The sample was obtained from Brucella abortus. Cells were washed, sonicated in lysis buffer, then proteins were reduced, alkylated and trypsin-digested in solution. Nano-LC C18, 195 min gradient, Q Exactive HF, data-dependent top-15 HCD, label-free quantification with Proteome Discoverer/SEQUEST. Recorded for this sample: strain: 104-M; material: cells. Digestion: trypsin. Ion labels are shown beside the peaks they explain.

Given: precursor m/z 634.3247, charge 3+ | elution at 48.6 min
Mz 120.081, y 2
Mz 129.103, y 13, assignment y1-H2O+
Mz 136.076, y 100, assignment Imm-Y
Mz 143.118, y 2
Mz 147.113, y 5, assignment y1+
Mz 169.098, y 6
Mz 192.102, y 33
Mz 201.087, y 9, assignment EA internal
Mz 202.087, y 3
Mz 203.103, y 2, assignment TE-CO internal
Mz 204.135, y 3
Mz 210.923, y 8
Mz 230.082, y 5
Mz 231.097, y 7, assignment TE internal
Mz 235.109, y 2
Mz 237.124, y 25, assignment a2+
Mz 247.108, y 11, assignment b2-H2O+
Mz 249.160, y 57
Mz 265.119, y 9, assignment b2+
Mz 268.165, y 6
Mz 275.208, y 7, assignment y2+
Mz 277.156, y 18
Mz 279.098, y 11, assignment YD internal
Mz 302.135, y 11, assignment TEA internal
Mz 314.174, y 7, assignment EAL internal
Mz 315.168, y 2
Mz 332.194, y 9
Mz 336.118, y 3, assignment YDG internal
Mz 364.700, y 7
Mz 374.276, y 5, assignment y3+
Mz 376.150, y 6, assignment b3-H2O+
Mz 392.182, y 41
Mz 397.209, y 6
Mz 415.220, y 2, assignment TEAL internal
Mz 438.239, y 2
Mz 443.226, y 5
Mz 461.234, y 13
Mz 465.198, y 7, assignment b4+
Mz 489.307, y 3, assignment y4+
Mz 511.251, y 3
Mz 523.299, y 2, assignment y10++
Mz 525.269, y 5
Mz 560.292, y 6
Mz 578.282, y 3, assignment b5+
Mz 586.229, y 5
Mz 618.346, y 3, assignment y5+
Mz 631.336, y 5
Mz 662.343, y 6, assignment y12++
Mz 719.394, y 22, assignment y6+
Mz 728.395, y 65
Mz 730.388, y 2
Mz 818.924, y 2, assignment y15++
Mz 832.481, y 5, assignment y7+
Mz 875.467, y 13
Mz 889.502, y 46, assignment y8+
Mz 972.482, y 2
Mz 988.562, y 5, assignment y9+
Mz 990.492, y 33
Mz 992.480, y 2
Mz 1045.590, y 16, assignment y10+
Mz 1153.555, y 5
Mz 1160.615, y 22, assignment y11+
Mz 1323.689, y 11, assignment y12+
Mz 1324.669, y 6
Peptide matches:
#1 YTEALYDGVGLTEDVKK (99%)
Molecular formula: C85H133N19O30
Calculated mass: 1899.9466 Da
Error: +3.0 ppm
Bond coverage: 14 of 16
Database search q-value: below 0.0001
Protein: Ribonucleoside-diphosphate reductase subunit beta (nrdF, Q577C9)
Taxon: Brucella abortus
Order taken from the database: Y1-T2, E3-A4
Looks chimeric with: LYDFPAVEQGK, 2+, precursor 633.82. Ions: 204.135 = y2+; 277.156 = b2+; 332.194 = y3+; 392.182 = b3+; 461.234 = y4+; 728.395 = y7+; 875.467 = y8+; 990.492 = y9+; 1153.555 = y10+